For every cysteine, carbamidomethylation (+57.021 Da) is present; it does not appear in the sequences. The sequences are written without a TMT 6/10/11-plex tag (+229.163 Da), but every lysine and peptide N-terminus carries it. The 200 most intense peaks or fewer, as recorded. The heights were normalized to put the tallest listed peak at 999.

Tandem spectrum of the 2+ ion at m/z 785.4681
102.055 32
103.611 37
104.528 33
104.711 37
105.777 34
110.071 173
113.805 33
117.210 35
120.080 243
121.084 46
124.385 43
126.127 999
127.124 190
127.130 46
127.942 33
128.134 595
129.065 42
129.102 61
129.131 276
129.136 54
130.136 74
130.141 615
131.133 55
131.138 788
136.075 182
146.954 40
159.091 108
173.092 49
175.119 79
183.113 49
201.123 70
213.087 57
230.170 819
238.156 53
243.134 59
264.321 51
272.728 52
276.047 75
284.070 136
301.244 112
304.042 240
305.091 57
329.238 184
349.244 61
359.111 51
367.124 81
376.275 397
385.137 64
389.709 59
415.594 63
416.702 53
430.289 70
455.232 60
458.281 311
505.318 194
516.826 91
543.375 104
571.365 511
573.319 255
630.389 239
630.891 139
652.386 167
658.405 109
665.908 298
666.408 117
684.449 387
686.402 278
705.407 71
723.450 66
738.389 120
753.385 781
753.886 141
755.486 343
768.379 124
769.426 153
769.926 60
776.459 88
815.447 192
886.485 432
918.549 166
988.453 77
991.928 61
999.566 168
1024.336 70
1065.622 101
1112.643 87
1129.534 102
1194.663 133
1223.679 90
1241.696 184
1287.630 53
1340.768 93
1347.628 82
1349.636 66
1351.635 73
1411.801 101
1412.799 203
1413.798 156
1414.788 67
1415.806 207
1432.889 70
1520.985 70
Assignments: [(376.28, "y1"), (505.32, "y2"), (652.39, "y3"), (815.45, "y4"), (886.49, "y5"), (999.57, "y6"), (1241.70, "y8"), (329.24, "b1"), (458.28, "b2"), (571.37, "b3"), (684.45, "b4"), (755.49, "b5"), (918.55, "b6"), (1065.62, "b7"), (1194.66, "b8"), (1223.68, "y8-18"), (301.24, "a1"), (430.29, "a2"), (543.38, "a3"), (776.46, "precursor-18^2+"), (243.13, "int. EL"), (102.06, "Imm-E"), (120.08, "Imm-F"), (136.08, "Imm-Y"), (230.17, "intact tag"), (126.13, "tag reporter"), (127.12, "tag reporter"), (127.13, "tag reporter"), (128.13, "tag reporter"), (129.13, "tag reporter"), (129.14, "tag reporter"), (130.14, "tag reporter"), (130.14, "tag reporter"), (131.13, "tag reporter"), (131.14, "tag reporter"), (121.08, "Imm-F iso1")]
Peptide call: VELIAYFEK
Estimated confidence: 99%
Theoretical neutral mass: 1568.9220 Da
Precursor mass error: -0.2 ppm
Matched intensity: 58%
Cleavages seen: 8 of 8
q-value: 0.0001
Source protein: Methyl-CpG-binding protein 2 (MECP2, A0ABI7VSL7)
Position in protein: 148-156
Protein's organism: Felis catus

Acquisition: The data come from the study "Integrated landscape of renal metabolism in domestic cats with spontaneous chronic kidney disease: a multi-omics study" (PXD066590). The sample analysed here came from Felis catus. Sample details: material: kidney medulla. Digestion enzyme: trypsin. MS used: Orbitrap Fusion Lumos.